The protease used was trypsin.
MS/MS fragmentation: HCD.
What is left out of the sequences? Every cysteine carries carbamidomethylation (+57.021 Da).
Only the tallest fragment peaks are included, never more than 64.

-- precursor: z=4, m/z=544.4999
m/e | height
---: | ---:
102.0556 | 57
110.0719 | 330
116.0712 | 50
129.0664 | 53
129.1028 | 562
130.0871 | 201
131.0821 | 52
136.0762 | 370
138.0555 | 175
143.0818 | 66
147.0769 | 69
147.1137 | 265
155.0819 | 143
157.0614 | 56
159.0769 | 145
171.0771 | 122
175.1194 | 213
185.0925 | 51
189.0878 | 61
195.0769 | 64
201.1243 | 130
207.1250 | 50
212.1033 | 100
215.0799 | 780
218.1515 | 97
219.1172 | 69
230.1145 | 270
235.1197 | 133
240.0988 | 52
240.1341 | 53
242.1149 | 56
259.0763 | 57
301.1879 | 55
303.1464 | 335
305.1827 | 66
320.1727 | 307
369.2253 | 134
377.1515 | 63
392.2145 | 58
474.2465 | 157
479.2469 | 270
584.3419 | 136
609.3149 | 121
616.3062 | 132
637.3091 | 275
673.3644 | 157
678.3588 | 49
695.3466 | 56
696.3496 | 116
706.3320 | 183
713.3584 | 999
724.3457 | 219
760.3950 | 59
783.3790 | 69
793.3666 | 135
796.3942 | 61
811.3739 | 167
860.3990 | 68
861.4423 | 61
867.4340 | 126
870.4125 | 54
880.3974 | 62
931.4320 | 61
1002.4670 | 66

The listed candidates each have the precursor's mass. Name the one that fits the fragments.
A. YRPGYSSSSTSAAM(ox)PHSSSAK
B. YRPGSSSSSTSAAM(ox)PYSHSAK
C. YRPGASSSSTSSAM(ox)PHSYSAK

Final answer: A, YRPGYSSSSTSAAM(ox)PHSSSAK. Matched b and y fragment ions: 15 for A, 5 for B and 5 for C.

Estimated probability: 0.99
Ions assigned:
713.36: y7
129.10: y1-H2O
136.08: immonium Y
303.15: b2-NH3
110.07: immonium H
320.17: b2
637.31: b5
479.25: y5
230.11: SAA internal
147.11: y1
724.35: b6
130.09: y1-NH3
706.33: b6-H2O
811.37: b7
474.25: b4
159.08: SA internal
155.08: PG internal
793.37: b7-H2O
235.12: PH internal
616.31: y6
201.12: y2-NH3
867.43: y9-CH4SO
171.08: ST-H2O internal
609.31: a5
696.35: a6
212.10: SAA-H2O internal
218.15: y2
783.38: a7
860.40: y8
305.18: y3
143.08: AA internal
1002.47: y10
377.15: SAAM(ox) internal
880.40: b8-H2O
931.43: y9
796.39: y8-CH4SO
189.09: ST internal
392.21: y4
695.35: y7-H2O
131.08: SA-CO internal
207.13: PH-CO internal